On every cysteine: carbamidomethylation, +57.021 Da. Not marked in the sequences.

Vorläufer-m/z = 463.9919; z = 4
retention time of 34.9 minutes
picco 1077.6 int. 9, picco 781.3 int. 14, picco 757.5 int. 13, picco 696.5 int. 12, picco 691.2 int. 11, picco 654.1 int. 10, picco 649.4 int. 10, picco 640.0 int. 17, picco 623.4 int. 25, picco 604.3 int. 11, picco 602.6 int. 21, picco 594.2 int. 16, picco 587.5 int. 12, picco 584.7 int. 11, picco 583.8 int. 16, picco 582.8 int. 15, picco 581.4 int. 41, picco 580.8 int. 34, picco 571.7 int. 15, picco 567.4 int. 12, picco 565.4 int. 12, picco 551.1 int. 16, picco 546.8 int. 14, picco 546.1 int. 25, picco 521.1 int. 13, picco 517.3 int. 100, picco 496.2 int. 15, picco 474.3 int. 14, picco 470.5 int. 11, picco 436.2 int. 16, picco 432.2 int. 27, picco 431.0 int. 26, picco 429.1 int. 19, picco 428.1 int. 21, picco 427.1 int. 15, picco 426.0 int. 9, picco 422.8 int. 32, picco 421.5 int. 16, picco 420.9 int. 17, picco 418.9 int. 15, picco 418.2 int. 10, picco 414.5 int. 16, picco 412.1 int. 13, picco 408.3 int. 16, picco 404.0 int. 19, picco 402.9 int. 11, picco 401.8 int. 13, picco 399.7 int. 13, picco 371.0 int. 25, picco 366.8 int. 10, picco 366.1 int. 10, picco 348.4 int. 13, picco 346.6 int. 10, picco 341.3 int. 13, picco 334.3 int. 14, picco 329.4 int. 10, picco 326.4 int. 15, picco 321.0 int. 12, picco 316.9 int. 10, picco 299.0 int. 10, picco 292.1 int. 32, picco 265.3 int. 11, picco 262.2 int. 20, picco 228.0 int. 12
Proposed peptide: unassigned
Measured neutral mass: 1851.938 Da

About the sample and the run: The origin of the sample is Mus musculus. Sample details: material: heart ventricle lysate. The protein sample was treated with trypsin for digestion. Instrument = LTQ Orbitrap Discovery; fragmentation = CID. MS2 resolution: low (0.5 m/z tolerance).